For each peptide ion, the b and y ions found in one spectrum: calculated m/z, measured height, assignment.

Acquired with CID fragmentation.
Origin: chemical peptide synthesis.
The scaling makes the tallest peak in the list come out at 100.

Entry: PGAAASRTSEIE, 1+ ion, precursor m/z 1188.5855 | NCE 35
368.193 (2) <b5+>
455.225 (1) <b6+>
611.326 (8) <b7+>
712.374 (3) <b8+>
734.368 (2) <y6+>
799.406 (4) <b9+>
821.400 (5) <y7+>
892.437 (5) <y8+>
928.448 (100) <b10+>
963.474 (5) <y9+>
1034.511 (7) <y10+>
1041.532 (44) <b11+>
1091.533 (4) <y11+>

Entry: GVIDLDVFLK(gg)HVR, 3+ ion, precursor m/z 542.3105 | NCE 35
157.097 (1) <b2+>
270.181 (3) <b3+>
385.208 (1) <b4+>
457.272 (1) <y6++>
498.292 (1) <b5+>
506.806 (3) <y7++>
564.320 (7) <y8++>
620.862 (6) <y9++>
678.375 (35) <y10++>
734.917 (100) <y11++>

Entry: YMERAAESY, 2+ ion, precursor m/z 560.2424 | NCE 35
182.081 (22) <y1+>
269.113 (48) <y2+>
295.111 (13) <b2+>
398.156 (7) <y3+>
424.154 (4) <b3+>
426.189 (5) <b7++>
469.705 (37) <b8++>
478.711 (2) <y8++>
540.230 (3) <y5+>
580.255 (10) <b4+>
651.292 (12) <b5+>
696.331 (10) <y6+>
722.329 (46) <b6+>
825.374 (46) <y7+>
851.372 (100) <b7+>
938.404 (48) <b8+>
956.414 (6) <y8+>